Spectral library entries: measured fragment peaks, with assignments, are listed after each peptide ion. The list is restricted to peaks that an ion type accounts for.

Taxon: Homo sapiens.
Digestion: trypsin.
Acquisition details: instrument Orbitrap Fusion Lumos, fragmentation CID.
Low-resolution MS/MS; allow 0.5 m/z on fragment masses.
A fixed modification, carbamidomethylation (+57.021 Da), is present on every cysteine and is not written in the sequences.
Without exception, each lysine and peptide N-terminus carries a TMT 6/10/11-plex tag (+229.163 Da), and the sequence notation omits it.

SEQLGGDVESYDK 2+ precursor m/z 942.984
317.2 5 b1
376.3 64 y1
377.2 4 y1 iso1
418.2 6 a2
446.3 26 b2
491.3 11 y2
546.3 9 a3
574.3 41 b3
575.4 3 b3 iso1
654.4 12 y3
659.4 13 a4
687.3 30 b4
688.3 3 b4 iso1
741.5 47 y4
744.4 18 b5
801.5 10 b6
852.6 5 y5-H2O
870.5 21 y5
898.4 2 b7-H2O
916.5 92 b7
917.6 10 b7 iso1
934.2 24 p-H2O²⁺
969.6 80 y6
1015.6 19 b8
1066.5 3 y7-H2O
1084.5 8 y7
1141.6 17 y8
1144.7 41 b9
1198.8 68 y9
1213.5 3 b10-H2O
1231.6 8 b10
1311.6 24 y10
1312.6 3 y10 iso1
1366.7 3 a11
1376.6 5 b11-H2O
1394.7 7 b11
1421.7 4 y11-H2O
1422.6 13 y11-NH3
1439.7 9 y11
1491.7 6 b12-H2O
1509.7 100 b12
1550.7 3 y12-H2O
1568.7 7 y12
ID confidence: near certain